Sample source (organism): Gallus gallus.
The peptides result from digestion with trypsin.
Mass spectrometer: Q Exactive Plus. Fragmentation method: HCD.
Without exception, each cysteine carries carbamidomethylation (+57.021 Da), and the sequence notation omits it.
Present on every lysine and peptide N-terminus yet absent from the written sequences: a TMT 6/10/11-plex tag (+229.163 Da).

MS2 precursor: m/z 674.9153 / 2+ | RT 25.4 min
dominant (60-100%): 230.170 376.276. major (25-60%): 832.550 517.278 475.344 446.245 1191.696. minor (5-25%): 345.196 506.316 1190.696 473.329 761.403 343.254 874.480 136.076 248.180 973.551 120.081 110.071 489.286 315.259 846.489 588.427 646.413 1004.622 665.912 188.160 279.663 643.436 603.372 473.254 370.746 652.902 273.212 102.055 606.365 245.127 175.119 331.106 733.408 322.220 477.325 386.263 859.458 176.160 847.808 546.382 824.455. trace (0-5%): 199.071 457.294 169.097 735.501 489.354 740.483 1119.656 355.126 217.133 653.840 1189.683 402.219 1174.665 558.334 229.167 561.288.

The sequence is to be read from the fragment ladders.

Precursor record: m/z 674.9153 | charge 2+ | neutral mass 1347.816 Da.

The y series is read from the C-terminus and starts from water plus a proton (19.018):
y1 376.276: +357.258 = K(+229.16)
y2 475.344: +99.068 = V
y3 588.427: +113.083 = L/I
y4 735.501: +147.074 = F
y5 832.550: +97.049 = P
y7 1004.622: +172.072 = a gap that fits A + T (order open)
The gap from the last y ion to the whole peptide (MH+) is 344.20, which corresponds to D with the terminal +229.16

b series, read from the N-terminus, starting from a proton (1.007):
b1 345.196: +344.189 = D with the terminal +229.16
b2 446.245: +101.049 = T
b3 517.278: +71.033 = A
b5 761.403: +244.125 = a gap that fits F + P, or L/I + M (order open)
b6 874.480: +113.077 = L/I
b7 973.551: +99.071 = V
From: last b ion; to: whole peptide (MH+ - H2O); difference: 357.26 = K(+229.16)

Spectrum assigned to DTAPFIVK (calc. 1347.817 Da). The ladders do not distinguish L from I.

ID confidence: 0.99
Fragment matches:
120.081 immonium F
169.097 int AP
217.133 int PF-CO
230.170 cleaved tag
245.127 int PF
345.196 b1
376.276 y1
446.245 b2
475.344 y2
489.286 a3
517.278 b3
588.427 y3
665.912 parent-H2O 2+
733.408 a5
735.501 y4
761.403 b5
832.550 y5
846.489 a6
874.480 b6
973.551 b7
1004.622 y7